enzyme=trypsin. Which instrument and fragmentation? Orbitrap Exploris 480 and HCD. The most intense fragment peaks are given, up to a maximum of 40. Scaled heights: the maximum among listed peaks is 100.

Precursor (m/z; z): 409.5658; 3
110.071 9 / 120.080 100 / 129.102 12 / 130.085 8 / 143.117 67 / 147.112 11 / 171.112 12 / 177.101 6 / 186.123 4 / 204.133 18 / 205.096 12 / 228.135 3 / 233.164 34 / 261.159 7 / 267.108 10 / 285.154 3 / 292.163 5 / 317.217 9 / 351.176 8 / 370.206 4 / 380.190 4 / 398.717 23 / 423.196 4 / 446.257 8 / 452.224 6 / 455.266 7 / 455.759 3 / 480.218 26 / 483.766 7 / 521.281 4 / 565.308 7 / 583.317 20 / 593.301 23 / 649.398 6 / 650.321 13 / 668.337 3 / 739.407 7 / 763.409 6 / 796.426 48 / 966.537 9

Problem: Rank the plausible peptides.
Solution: IFGLGGVHEIGK
Probability: 0.99
Alternative assignments: none close

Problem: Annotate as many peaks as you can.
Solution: 147.112 [y1 +K], 204.133 [y2 +G], 317.217 [y3 +I], 446.257 [y4 +E], 583.317 [y5 +H], 292.163 [y5++], 739.407 [y7 +GV], 370.206 [y7++], 796.426 [y8 +G], 398.717 [y8++], 966.537 [y10 +GL], 483.766 [y10++], 261.159 [b2 +IF], 129.102 [y1-H2O], 130.085 [y1-NH3], 186.123 [y2-H2O], 565.308 [y5-H2O], 233.164 [a2], 143.117 [internal-GL-CO], 171.112 [internal-GL], 177.101 [internal-FG-CO], 205.096 [internal-FG], 228.135 [internal-GLG], 267.108 [internal-HE], 285.154 [internal-GLGG], 351.176 [internal-GGVH], 380.190 [internal-HEI], 423.196 [internal-GVHE], 110.071 [immonium H], 120.080 [immonium F]

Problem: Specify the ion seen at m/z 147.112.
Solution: At m/z 147.112: y1, corresponding to the last residue (K), charge 1+.

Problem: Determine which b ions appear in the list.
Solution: b2.

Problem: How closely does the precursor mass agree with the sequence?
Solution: The error is -5.2 ppm relative to the theoretical m/z of 409.5679.